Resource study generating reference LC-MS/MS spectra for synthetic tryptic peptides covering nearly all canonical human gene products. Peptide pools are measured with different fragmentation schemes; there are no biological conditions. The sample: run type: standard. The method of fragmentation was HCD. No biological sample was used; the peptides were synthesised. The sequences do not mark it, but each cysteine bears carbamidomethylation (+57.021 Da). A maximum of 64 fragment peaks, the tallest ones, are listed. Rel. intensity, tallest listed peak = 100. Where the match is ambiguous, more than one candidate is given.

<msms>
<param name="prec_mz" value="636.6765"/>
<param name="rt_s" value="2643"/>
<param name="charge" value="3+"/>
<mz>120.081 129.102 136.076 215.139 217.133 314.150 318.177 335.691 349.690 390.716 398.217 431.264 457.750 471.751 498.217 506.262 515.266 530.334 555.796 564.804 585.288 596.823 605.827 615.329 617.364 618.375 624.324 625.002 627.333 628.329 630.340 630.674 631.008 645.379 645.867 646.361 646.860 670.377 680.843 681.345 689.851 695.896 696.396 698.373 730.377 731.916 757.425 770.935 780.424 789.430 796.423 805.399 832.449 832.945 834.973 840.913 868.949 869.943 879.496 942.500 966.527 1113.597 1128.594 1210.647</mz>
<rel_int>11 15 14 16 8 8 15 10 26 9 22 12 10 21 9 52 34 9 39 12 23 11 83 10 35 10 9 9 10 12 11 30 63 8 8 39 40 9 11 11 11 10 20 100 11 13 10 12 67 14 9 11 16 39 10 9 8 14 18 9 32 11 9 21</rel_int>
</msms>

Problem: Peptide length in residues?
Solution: 17 residues long.

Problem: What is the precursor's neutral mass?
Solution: 1907.008 Da. Working: subtract the proton mass 1.00728 from the m/z, then multiply by 3.

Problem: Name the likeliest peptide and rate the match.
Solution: RHYGALPFSVYSVLGNK
Probability: 99%
Alternative assignments: none

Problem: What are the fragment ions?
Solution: 318.18 = y3+; 431.26 = y4+; 530.33 = y5+; 617.36 = y6+; 780.42 = y7+; 390.72 = y7++; 879.50 = y8+; 966.53 = y9+; 1113.60 = y10+; 1210.65 = y11+; 605.83 = y11++; 585.29 = b5+; 698.37 = b6+; 349.69 = b6++; 398.22 = b7++; 942.50 = b8+; 471.75 = b8++; 515.27 = b9++; 1128.59 = b10+; 564.80 = b10++; 689.85 = b12++; 129.10 = y1-H2O+; 596.82 = y11-H2O++; 681.35 = b6-NH3+; 506.26 = b9-H2O++; 555.80 = b10-H2O++; 680.84 = b12-H2O++; 730.38 = b13-H2O++; 670.38 = a6+; 630.67 = p-H2O+++; 120.08 = imm F; 136.08 = imm Y; 631.01 = p-H2O+++ iso1

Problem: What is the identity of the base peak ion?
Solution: The signal at m/z 698.373 corresponds to b6+, namely the first 6 residues (RHYGAL), charge 1+.

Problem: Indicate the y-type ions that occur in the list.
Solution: y3, y4, y5, y6, y7, y8, y9, y10 and y11.

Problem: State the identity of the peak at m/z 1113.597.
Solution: Identity of m/z 1113.597: y10+ - the last 10 residues (FSVYSVLGNK), charge 1+.

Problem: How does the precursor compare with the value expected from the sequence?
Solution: Against the calculated m/z of 636.6757, the error is +1.2 ppm.